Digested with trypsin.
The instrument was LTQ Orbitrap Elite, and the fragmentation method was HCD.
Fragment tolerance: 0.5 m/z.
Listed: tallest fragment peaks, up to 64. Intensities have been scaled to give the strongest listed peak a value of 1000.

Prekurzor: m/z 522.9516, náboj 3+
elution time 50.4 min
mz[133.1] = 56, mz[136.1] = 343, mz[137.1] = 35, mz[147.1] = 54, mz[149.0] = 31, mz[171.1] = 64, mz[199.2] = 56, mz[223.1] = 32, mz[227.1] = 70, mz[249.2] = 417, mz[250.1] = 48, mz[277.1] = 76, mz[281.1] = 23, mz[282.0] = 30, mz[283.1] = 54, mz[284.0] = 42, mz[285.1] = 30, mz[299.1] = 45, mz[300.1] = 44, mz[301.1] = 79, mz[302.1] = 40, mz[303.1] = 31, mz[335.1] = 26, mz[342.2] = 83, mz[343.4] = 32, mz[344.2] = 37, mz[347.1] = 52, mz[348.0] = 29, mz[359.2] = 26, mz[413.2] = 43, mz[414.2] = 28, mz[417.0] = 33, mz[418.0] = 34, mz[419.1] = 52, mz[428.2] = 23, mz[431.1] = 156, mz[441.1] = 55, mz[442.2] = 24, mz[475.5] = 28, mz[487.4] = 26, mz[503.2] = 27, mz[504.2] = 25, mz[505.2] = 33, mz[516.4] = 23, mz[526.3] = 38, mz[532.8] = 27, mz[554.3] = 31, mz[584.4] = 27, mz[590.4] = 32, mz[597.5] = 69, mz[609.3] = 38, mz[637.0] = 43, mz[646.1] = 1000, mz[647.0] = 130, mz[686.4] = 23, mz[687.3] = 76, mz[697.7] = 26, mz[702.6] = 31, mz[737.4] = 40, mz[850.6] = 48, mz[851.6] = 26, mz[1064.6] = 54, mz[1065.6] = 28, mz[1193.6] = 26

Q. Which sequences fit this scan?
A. YLPEDVLKYVAEK
Assignment confidence: 0.99

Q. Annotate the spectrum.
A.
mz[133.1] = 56 n/a, mz[136.1] = 343 immonium Y, mz[137.1] = 35 n/a, mz[147.1] = 54 y1, mz[149.0] = 31 n/a, mz[171.1] = 64 n/a, mz[199.2] = 56 n/a, mz[223.1] = 32 n/a, mz[227.1] = 70 n/a, mz[249.2] = 417 a2, mz[250.1] = 48 n/a, mz[277.1] = 76 b2, mz[281.1] = 23 n/a, mz[282.0] = 30 n/a, mz[283.1] = 54 n/a, mz[284.0] = 42 n/a, mz[285.1] = 30 n/a, mz[299.1] = 45 n/a, mz[300.1] = 44 n/a, mz[301.1] = 79 n/a, mz[302.1] = 40 n/a, mz[303.1] = 31 n/a, mz[335.1] = 26 n/a, mz[342.2] = 83 n/a, mz[343.4] = 32 n/a, mz[344.2] = 37 n/a, mz[347.1] = 52 y3, mz[348.0] = 29 n/a, mz[359.2] = 26 b6++, mz[413.2] = 43 n/a, mz[414.2] = 28 n/a, mz[417.0] = 33 n/a, mz[418.0] = 34 n/a, mz[419.1] = 52 n/a, mz[428.2] = 23 y4-H2O, mz[431.1] = 156 y11+++, mz[441.1] = 55 n/a, mz[442.2] = 24 n/a, mz[475.5] = 28 y8++, mz[487.4] = 26 n/a, mz[503.2] = 27 b4, mz[504.2] = 25 n/a, mz[505.2] = 33 n/a, mz[516.4] = 23 n/a, mz[526.3] = 38 n/a, mz[532.8] = 27 y9++, mz[554.3] = 31 n/a, mz[584.4] = 27 n/a, mz[590.4] = 32 n/a, mz[597.5] = 69 n/a, mz[609.3] = 38 y5, mz[637.0] = 43 n/a, mz[646.1] = 1000 y11++, mz[647.0] = 130 n/a, mz[686.4] = 23 n/a, mz[687.3] = 76 n/a, mz[697.7] = 26 n/a, mz[702.6] = 31 n/a, mz[737.4] = 40 y6, mz[850.6] = 48 y7, mz[851.6] = 26 y7 M+1, mz[1064.6] = 54 y9, mz[1065.6] = 28 y9 M+1, mz[1193.6] = 26 y10

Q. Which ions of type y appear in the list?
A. y1, y3, y5, y6, y7, y8, y9, y10 and y11.

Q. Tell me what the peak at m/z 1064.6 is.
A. m/z 1064.6: y9, the last 9 residues (DVLKYVAEK), charge 1+.

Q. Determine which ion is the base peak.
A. The m/z 646.1 peak is y11++, meaning the last 11 residues (PEDVLKYVAEK), charge 2+.

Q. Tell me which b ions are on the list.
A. b2, b4 and b6.